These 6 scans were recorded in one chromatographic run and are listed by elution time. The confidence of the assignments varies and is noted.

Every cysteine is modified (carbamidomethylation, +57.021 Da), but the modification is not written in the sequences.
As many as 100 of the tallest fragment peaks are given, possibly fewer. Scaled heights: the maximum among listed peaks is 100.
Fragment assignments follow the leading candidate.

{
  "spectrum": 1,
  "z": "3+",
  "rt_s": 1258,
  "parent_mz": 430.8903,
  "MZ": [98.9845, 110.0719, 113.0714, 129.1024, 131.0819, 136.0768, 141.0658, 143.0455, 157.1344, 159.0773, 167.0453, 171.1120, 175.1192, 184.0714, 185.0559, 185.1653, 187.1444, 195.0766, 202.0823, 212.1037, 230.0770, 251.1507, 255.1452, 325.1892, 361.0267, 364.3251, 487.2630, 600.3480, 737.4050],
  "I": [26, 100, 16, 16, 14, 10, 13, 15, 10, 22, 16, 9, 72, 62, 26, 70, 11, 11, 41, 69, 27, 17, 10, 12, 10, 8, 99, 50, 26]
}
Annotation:
y1: 175.12
y5: 487.26
y6: 600.35
y7: 737.41
b2: 230.08
y2-NH3: 255.15
a2: 202.08
int AS-CO: 131.08
int AS-H2O: 141.07
int AS: 159.08
int LG: 171.11
int PN: 212.10
int LH: 251.15
int PNL: 325.19
H immonium: 110.07
Candidates, best first:
1. NDPNLHLGASPR | 90%
PTMs: none; Residues whose order the peaks leave open: N1-D2, P3-L5, G8-P11

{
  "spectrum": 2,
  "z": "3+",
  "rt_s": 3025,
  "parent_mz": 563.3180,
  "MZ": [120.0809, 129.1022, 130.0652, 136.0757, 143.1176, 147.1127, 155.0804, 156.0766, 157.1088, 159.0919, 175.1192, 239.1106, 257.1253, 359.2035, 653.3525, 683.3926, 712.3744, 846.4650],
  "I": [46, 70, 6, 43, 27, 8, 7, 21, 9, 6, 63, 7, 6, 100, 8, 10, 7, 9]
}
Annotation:
y1: 175.12
y3: 359.20
b6: 683.39
b7: 846.47
y1-H2O: 157.11
y6-NH3: 712.37
Y immonium: 136.08
W immonium: 159.09
Candidates, best first:
1. RIWVAGYIVRDPSR | 90%
PTMs: none; Residues whose order the peaks leave open: R1-G6, I8-D11, P12-S13

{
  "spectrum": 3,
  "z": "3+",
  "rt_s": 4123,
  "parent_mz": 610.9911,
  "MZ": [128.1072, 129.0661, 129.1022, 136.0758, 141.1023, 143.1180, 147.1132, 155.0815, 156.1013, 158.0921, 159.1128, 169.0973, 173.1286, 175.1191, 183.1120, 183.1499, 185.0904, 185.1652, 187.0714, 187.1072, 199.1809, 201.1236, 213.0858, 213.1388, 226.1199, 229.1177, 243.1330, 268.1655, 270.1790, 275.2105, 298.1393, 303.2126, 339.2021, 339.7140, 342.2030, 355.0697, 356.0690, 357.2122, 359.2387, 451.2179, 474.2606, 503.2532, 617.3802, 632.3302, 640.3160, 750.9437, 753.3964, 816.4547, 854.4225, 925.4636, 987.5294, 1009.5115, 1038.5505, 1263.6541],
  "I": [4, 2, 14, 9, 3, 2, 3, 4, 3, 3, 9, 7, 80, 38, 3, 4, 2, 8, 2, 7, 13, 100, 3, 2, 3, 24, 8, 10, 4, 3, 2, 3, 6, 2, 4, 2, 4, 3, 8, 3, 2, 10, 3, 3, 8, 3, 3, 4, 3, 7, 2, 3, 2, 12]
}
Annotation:
y1: 175.12
y3: 359.24
y4: 474.26
y9: 987.53
b2: 229.12
b3: 342.20
y1-NH3: 158.09
a2: 201.12
int PVA: 268.17
int VAV: 270.18
Candidates, best first:
1. DIISMGARPVAVM(+15.99)DALR | 80%
2. DIISM(+15.99)GARPVAVMDALR | 10%
Positional isomers that this scan does not fully resolve.

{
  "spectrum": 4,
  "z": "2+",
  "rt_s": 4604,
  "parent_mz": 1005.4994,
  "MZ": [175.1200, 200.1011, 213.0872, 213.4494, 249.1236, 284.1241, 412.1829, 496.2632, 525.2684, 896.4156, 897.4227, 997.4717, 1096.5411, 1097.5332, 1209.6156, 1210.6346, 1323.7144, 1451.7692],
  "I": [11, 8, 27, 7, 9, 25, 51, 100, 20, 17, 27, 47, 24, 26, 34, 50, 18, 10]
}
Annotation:
y1: 175.12
y4: 496.26
y8: 896.42
y9: 997.47
y10: 1096.54
y11: 1209.62
b8-NH3: 897.42
a2: 249.12
int AQ: 200.10
int PD: 213.09
int PDA: 284.12
int PDAQ: 412.18
int PDAQI: 525.27
Candidates, best first:
1. EFPDAQILVTGVEDPHSR | 90%
PTMs: none; Residues whose order the peaks leave open: E1-I7, G11-D14, P15-S17

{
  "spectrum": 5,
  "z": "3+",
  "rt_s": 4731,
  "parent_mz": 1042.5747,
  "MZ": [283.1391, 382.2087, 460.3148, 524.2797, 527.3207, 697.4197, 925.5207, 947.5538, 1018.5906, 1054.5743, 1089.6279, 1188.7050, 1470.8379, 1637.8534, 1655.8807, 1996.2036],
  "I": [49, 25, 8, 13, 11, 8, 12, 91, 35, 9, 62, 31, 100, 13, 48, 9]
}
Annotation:
y4: 460.31
y9: 947.55
y10: 1018.59
y11: 1089.63
y12: 1188.71
y15: 1470.84
b7: 697.42
b9: 925.52
b10: 1054.57
b16: 1655.88
b16-H2O: 1637.85
int PGQ: 283.14
int VPGQ: 382.21
int PGQVAA: 524.28
Candidates, best first:
1. AVKVDAIEVEKADTSVPGQVAAPFSGVVTLK | 90%
PTMs: none; Residues whose order the peaks leave open: A1-I7, E8-V9, K11-V16, P17-Q19, P23-V27, V28-K31

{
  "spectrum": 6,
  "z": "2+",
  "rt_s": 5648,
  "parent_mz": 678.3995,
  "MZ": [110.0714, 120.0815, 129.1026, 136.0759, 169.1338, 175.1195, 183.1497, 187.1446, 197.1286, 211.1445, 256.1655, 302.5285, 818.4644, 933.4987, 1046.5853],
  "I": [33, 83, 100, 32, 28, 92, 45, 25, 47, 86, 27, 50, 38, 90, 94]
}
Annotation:
y1: 175.12
y8: 818.46
y9: 933.50
y10: 1046.59
b2: 197.13
a2: 169.13
int PL-CO: 183.15
int PL: 211.14
Candidates, best first:
1. VPLIDLSVLGSSR | 90%
PTMs: none; Residues whose order the peaks leave open: V1-P2, L6-S12

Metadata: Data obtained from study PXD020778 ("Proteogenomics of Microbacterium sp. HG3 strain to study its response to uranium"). The sample is from Microbacterium sp. Proteins were separated by SDS-PAGE, gel bands were excised and digested with trypsin, and peptides were analysed by nanoLC-MS/MS with a 180-min gradient on a Q Exactive HF. The sample: strain: HG3. For digestion, trypsin was used. MS/MS acquired on Q Exactive HF.